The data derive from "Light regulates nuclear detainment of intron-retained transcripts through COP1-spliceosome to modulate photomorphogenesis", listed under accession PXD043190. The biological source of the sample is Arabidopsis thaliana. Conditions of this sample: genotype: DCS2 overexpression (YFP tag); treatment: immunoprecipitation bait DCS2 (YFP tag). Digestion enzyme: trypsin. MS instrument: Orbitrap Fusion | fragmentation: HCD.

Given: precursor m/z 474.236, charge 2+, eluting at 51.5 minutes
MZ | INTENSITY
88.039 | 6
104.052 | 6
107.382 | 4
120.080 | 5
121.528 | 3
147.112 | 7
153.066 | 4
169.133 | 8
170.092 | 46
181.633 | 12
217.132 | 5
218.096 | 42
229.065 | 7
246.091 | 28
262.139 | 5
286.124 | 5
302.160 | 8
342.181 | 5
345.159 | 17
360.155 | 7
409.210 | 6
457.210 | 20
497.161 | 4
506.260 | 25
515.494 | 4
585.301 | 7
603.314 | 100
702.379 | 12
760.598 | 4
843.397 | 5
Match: NMVPPFDK
Confidence in the match: very high
PTMs: none
Theoretical neutral mass: 946.4582 Da
Bonds covered: 6 of 7
Precursor neutral mass: 946.457 Da
Termini: one end was not made by the enzyme
Residues whose order the peaks leave open: N1-M2
Labelled peaks: 88.039 -> Imm-D, 104.052 -> Imm-M, 120.080 -> Imm-F, 147.112 -> y1, 218.096 -> a2, 229.065 -> b2-NH3, 246.091 -> b2, 262.139 -> y2, 302.160 -> y5++, 342.181 -> internal-PPF, 345.159 -> b3, 360.155 -> internal-PFD, 409.210 -> y3, 457.210 -> internal-PPFD, 506.260 -> y4, 585.301 -> y5-H2O, 603.314 -> y5, 702.379 -> y6